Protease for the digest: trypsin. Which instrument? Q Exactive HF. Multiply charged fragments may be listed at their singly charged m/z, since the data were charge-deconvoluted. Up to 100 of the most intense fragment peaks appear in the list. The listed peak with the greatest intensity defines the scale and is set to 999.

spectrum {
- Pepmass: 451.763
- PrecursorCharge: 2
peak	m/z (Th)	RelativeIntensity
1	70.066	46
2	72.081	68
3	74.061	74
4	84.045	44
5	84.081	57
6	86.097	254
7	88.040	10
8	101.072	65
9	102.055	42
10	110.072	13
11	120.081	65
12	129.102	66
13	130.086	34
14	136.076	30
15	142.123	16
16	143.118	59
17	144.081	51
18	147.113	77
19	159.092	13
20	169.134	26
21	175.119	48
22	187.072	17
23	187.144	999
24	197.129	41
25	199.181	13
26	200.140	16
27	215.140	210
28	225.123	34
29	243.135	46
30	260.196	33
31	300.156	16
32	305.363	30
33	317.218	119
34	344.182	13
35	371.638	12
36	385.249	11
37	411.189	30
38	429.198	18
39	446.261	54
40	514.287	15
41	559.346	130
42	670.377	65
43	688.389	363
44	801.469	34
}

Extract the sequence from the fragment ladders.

The precursor at m/z 451.763 with charge 2+ has a neutral mass of 901.511 Da.

Reading from the C-terminal end, the y series starts at water plus a proton (19.018):
y1 147.113: +128.095 = K
y2 260.196: +113.083 = L/I
y3 317.218: +57.022 = G
y4 446.261: +129.043 = E
y5 559.346: +113.085 = L/I
y6 688.389: +129.043 = E
y7 801.469: +113.080 = L/I
Remainder from the last y ion to MH+: 101.05 = T

From a start of one proton (1.007), the b ions read from the N-terminal end:
b2 215.140: +214.133 = a mass that would fit L/I + T
b3 344.182: +129.042 = E

The matched peptide is TLELEGLK, calculated mass 901.512 Da. Note that the steps do not separate L from I.

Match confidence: 0.99
Identified fragments:
ion	m/z
a2	187.144
y6	688.389
Imm-L/I	86.097
b2	215.140
y5	559.346
y3	317.218
y1	147.113
a1	74.061
y1-H2O	129.102
y6-H2O	670.377
Imm-K-NH3	84.081
y4	446.261
LE internal	243.135
Imm-E-H2O	84.045
Imm-E	102.055
b2-H2O	197.129
LE-H2O internal	225.123
y1-NH3	130.086
y7	801.469
y2	260.196
ELEG internal	429.198
EG internal	187.072
LEG internal	300.156
b3	344.182